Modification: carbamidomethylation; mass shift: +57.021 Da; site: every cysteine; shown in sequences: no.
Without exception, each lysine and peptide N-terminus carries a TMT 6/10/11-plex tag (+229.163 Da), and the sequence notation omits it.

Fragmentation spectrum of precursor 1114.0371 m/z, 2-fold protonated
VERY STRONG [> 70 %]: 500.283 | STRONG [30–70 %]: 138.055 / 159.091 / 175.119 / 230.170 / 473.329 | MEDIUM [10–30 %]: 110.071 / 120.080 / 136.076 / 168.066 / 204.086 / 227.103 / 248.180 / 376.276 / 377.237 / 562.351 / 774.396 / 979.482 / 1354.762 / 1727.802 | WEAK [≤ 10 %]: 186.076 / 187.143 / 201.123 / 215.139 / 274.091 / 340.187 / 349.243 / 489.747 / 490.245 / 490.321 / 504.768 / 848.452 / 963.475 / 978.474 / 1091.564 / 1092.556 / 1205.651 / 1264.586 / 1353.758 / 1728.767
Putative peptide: FLGWDDNYWSVDPLDR - 85%
Mods: only the fixed ones
Formula: C101[13C]4H144N23[15N]O30
Monoisotopic mass: 2226.0585 Da
Intensity explained: 51%
Cleavages seen: 6 of 15
Protein: Gelsolin (GSN, Q3SX14)
Residues whose order the peaks leave open: G3-D5, N7-D12, P13-D15
Identified fragments: {"175.12": "y_1 +R", "500.28": "y_4 +PLD", "1264.59": "y_10", "377.24": "b_1 +F", "490.32": "b_2 +L", "848.45": "b_5 +GWD", "963.48": "b_6 +D", "1727.80": "b_12", "349.24": "a_1", "120.08": "imm F", "136.08": "imm Y", "159.09": "imm W", "230.17": "tag ion"}

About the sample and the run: Origin (species): Bos taurus. Conditions of this sample: material: serum; time: 12-24 h after calving; mixed groups: retained placenta and physiologic puerperium samples plus pooled internal standard. Protein digestion was performed with trypsin. Instrument for these spectra: Q Exactive.